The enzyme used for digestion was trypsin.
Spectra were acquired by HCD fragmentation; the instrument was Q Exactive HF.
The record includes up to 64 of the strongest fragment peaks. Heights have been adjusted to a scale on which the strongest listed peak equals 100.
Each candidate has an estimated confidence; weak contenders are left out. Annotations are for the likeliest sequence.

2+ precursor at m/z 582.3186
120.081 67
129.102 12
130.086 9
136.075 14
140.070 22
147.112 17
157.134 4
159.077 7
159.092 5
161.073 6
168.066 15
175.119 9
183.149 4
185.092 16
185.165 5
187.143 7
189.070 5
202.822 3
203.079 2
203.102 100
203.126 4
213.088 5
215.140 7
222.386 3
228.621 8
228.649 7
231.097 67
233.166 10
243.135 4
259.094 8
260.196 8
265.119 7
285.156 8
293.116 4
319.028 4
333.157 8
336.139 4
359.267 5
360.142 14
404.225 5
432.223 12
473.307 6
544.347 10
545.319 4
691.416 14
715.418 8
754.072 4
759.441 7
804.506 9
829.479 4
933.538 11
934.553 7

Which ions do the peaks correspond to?
147.112 [y(1) +K]; 260.196 [y(2) +I]; 359.267 [y(3) +V]; 473.307 [y(4) +N]; 544.347 [y(5) +A]; 691.416 [y(6) +F]; 804.506 [y(7) +I]; 933.538 [y(8) +E]; 231.097 [b(2) +TE]; 360.142 [b(3) +E]; 129.102 [y(1)-H2O]; 130.086 [y(1)-NH3]; 213.088 [b(2)-H2O]; 203.102 [a(2)]; 215.140 [EI-CO internal]; 243.135 [EI internal]; 259.094 [EE internal]; 285.156 [ANV internal]; 333.157 [FAN internal]; 432.223 [FANV internal]; 120.081 [imm. F]

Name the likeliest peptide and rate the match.
TEEIFANVIK
Confidence: almost certain, 99%

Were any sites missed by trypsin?
The peptide contains none.

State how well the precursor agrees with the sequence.
Theoretical m/z = 582.3190, thus error = -0.6 ppm.

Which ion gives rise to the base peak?
What appears at m/z 203.102 is a(2), namely the first 2 residues (TE), charge 1+, minus CO.

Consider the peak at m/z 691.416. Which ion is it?
m/z 691.416 represents y(6), namely the last 6 residues (FANVIK), charge 1+.